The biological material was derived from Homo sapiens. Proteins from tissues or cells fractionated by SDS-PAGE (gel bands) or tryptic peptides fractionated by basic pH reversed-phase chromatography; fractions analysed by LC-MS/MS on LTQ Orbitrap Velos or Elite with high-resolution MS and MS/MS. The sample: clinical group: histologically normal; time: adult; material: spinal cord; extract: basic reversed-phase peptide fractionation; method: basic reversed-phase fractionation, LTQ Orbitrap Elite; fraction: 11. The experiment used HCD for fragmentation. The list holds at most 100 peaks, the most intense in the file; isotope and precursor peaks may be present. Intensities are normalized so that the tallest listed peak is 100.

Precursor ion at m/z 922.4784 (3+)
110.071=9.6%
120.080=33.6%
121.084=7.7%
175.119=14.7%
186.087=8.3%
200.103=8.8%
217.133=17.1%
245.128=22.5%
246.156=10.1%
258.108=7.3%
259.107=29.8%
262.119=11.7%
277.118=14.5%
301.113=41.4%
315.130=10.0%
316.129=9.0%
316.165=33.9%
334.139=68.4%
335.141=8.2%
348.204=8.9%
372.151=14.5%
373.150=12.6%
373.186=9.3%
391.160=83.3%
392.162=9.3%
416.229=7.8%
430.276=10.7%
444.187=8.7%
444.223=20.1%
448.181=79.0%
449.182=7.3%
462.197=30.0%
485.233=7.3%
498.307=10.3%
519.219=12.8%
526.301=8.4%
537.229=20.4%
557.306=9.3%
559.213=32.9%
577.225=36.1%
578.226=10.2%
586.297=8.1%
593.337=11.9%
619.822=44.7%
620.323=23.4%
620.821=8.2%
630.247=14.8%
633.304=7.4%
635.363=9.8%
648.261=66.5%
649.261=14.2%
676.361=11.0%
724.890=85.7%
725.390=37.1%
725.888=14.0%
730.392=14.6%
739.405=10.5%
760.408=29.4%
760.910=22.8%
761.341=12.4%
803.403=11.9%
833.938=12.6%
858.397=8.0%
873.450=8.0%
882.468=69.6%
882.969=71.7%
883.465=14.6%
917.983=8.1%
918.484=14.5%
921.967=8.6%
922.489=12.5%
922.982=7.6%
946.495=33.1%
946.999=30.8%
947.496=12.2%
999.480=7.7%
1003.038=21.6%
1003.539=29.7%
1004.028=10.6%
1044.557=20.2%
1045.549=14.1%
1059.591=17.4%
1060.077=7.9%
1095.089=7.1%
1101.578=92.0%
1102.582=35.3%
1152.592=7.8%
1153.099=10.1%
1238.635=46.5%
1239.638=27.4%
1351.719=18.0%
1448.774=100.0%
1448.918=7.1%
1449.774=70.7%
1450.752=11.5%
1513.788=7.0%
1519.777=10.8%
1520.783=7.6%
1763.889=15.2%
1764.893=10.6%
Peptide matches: {"[+42.0106]-SFGGADALLGAPFAPLHGGGSLHYALAR": "99%"}
Mods: acetylation on the N-terminus | Formula: C127H189N35O35 | Calculated mass: 2764.4085 Da | Precursor mass error: +1.7 ppm | Explained intensity: 80% | Protein match: Neurofilament heavy polypeptide (NEFH, P12036) | Protein positions: 3-30 | Organism: Homo sapiens
Peaks accounted for: y14 1448.77; y11 1101.58; y14^2 724.89; b4 391.16; y17^2 13C 882.97; y14 13C 1449.77; y17^2 882.47; b3 334.14; b7 648.26; y12 1238.64; y12^2 619.82; int GGAD 301.11; y14^2 13C 725.39; b6 577.23; y11 13C 1102.58; int APF 316.17; imm F 120.08; y19^2 946.50; b6-H2O 559.21; y19^2 13C 947.00; b5 462.20; b2-H2O 259.11; y20^2 13C 1003.54; y15^2 760.41; y12 13C 1239.64; y12^2 13C 620.32; y15^2 13C 760.91; int PF 245.13; y20^2 1003.04; y10 1044.56; y13 1351.72; y21^2 1059.59; int PF-CO 217.13; b7-H2O 630.25; y1 175.12; y17^2 13C2 883.47; y6 730.39; b2 277.12; y18^2 13C 918.48; b7 13C 649.26; y14^2 13C2 725.89; y16^2 833.94; b8 761.34; y19^2 13C2 947.50; y5 593.34; int FGG 262.12; y13^2 676.36; y4 430.28; b6 13C 578.23; y2 246.16; int GADA 315.13; imm H 110.07; int GAPF 373.19; b4 13C 392.16; b3-H2O 316.13; int PLH 348.20; b5-H2O 444.19; int PFAPL 526.30; int GGA 186.09; y12^2 13C2 620.82; b3 13C 335.14; y18^2 917.98; imm F 13C 121.08; int ADA 258.11; y22^2 1095.09